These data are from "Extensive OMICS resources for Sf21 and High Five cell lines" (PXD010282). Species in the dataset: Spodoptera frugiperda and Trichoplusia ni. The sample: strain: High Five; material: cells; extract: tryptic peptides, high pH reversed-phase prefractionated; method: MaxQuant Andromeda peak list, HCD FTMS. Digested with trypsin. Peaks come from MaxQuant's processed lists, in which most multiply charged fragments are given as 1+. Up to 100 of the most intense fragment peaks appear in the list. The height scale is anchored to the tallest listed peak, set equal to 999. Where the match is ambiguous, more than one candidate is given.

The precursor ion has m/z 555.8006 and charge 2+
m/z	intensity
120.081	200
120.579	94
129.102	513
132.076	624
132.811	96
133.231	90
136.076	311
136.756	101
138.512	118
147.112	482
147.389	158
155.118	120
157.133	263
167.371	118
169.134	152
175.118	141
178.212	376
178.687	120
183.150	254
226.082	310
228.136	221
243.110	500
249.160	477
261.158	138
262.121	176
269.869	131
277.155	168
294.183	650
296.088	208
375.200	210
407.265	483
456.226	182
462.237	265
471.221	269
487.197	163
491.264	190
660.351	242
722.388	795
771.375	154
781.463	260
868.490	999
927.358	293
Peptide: NQSFNIIFK
Probability correct: 0.99
Elemental formula: C52H79N13O14
Backbone bonds with an ion: 5 of 8
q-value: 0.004
From protein: Uncharacterized protein LOC113504100 isoform X1 (LOC113504100, A0A7E5WPC8)
Residues: 710-718
Taxon: Trichoplusia ni
Precursor neutral mass: 1109.587 Da
Order taken from the database: N1-Q2, F4-I6
Interpreted peaks: 147.112 -> y(1) +K | 294.183 -> y(2) +F | 407.265 -> y(3) +I | 781.463 -> y(6) +FNI | 868.490 -> y(7) +S | 243.110 -> b(2) +NQ | 129.102 -> y(1)-H2O | 277.155 -> y(2)-NH3 | 226.082 -> b(2)-NH3 | 375.200 -> int FNI | 462.237 -> int SFNI | 120.081 -> imm F